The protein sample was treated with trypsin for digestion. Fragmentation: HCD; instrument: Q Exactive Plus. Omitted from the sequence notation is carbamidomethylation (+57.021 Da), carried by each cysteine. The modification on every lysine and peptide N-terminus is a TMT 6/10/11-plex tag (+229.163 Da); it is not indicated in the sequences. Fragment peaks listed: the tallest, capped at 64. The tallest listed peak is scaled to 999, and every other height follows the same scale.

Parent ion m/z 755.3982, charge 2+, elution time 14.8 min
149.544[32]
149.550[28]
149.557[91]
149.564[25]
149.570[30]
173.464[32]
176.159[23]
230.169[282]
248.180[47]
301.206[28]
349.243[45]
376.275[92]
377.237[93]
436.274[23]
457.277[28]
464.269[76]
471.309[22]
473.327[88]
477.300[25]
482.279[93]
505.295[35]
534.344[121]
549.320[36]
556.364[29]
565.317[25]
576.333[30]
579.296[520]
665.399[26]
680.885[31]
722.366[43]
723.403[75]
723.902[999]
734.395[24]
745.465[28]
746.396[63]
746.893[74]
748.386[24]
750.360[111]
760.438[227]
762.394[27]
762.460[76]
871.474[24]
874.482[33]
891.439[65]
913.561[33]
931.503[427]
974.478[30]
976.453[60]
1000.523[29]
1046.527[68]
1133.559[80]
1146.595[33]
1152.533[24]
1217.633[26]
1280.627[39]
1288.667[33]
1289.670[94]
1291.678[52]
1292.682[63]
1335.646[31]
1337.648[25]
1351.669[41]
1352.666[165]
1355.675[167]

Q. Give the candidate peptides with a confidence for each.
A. FSN[Deamidated]GNPEGTK
Match probability: 99%

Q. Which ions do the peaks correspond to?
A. cleaved tag (230.169), a1 (349.243), y1 (376.275), b1 (377.237), a2 (436.274), b2 (464.269), y3 (534.344), b3 (579.296), a5 (722.366), prec-H2O(2+) (746.396), prec-NH3(2+) (746.893), b5 (750.360), y5 (760.438), y6 (874.482), y7 (931.503), b7 (976.453), y8 (1046.527), y9 (1133.559)

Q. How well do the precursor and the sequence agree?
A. The deviation from the calculated m/z of 755.4011 is -3.9 ppm.

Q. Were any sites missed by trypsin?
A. No missed sites.

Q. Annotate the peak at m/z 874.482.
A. The signal at m/z 874.482 is annotated y6: the last 6 residues (NPEGTK), charge 1+.

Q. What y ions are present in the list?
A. y1, y3, y5, y6, y7, y8 and y9.